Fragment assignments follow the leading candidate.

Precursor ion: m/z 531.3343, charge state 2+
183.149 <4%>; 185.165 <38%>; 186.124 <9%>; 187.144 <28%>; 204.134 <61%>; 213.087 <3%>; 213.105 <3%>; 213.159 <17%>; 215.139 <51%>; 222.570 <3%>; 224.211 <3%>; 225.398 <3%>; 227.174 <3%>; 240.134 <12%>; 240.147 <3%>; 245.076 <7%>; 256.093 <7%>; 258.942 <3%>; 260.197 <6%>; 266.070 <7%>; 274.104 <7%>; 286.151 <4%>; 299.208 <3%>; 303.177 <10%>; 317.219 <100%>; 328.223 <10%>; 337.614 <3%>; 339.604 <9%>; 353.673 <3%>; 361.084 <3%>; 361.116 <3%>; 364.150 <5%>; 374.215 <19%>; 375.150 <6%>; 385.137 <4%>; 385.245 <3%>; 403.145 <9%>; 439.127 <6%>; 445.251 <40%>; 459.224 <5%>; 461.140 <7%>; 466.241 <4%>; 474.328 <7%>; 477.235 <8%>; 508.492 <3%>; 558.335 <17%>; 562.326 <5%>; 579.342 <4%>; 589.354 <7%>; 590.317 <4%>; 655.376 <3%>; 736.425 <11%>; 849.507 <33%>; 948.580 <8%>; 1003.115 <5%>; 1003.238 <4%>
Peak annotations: 260.197 -> y2 | 474.328 -> y4 | 589.354 -> y5 | 736.425 -> y6 | 849.507 -> y7 | 948.580 -> y8 | 213.159 -> b2 | 185.165 -> a2
Best candidate: IVLFDTLIK (99%)
Elemental formula: C52H88N10O13 | Precursor mass error: +0.8 ppm | Explained intensity: 19% | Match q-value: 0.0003 | Protein: CAAX prenyl protease 1, putative (CT1509, Q8KCB5) | Protein's organism: Chlorobaculum tepidum | Observed mass: 1060.654 Da

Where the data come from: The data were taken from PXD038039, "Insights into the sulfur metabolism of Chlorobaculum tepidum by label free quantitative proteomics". The sample originates from Chlorobaculum tepidum TLS. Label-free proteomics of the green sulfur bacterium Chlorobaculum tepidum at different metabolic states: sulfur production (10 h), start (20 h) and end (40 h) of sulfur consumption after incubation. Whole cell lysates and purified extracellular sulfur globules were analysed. Cleaved with trypsin. Fragmentation technique: HCD.